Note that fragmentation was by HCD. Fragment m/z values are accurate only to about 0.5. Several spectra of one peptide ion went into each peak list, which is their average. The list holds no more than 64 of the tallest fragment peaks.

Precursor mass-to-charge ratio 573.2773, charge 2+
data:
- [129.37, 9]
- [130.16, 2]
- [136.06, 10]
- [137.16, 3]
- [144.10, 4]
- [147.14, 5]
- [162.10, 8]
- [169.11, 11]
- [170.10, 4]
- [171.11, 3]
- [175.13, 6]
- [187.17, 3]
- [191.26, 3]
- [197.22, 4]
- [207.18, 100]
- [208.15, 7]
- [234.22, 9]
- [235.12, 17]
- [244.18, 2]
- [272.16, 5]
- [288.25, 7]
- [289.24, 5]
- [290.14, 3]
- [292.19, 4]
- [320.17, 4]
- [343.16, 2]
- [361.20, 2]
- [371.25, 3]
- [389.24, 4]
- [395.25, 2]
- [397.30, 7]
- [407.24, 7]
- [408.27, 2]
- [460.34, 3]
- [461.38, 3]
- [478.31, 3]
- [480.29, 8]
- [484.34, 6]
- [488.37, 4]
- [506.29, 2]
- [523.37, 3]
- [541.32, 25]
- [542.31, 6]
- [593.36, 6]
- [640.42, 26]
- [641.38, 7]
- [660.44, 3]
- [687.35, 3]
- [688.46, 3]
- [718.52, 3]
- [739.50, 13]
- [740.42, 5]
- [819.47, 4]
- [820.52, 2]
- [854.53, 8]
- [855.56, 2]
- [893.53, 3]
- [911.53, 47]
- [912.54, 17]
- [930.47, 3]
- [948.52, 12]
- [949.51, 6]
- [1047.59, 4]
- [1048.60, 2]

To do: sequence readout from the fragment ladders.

A neutral mass of 1144.540 Da follows from the precursor at m/z 573.2773 with charge 2+.

y series read C-terminus first; origin at water plus a proton (19.018):
y1 147.14: +128.12 = K/Q
y2 234.22: +87.08 = S
y3 397.30: +163.08 = Y
y4 484.34: +87.04 = S
y5 541.32: +56.98 = G
y6 640.42: +99.10 = V
y7 739.50: +99.08 = V
y8 854.53: +115.03 = D
y9 911.53: +57.00 = G
Gap from the last y ion to MH+: 234.02 = an unassigned stretch

b series, reading in from the N-terminus, initial value a proton (1.007):
b ion 235.12: +234.11 = an unassigned stretch
b ion 292.19: +57.07 = G
b ion 407.24: +115.05 = D
b ion 506.29: +99.05 = V
b ion 912.54: +406.25 = an unassigned stretch
What is left from the last b ion to MH+ less water: 215.00 = a mass that would fit K/Q + S, or N + T

Reading, N- to C-terminus: [gap 234.11]GDVVGSYS(K/Q) (unresolved stretches are given as masses).

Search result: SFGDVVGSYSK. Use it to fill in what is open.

- SF: calculated 234.100, observed 234.11
Peptide mass: 1144.540 Da (calculated).

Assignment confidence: secure
Labelled peaks: {"imm. Y": 136.06, "y1": 147.14, "a2": 207.18, "y2": 234.22, "b2": 235.12, "b3": 292.19, "b4-H2O": 389.24, "y3": 397.30, "b4": 407.24, "b4 M+1": 408.27, "a5": 478.31, "y4": 484.34, "b5-H2O": 488.37, "b5": 506.29, "y5-H2O": 523.37, "y5": 541.32, "y5 M+1": 542.31, "y6": 640.42, "y6 M+1": 641.38, "y7": 739.50, "y7 M+1": 740.42, "y8": 854.53, "y8 M+1": 855.56, "y9-H2O": 893.53, "y9": 911.53, "b9": 912.54}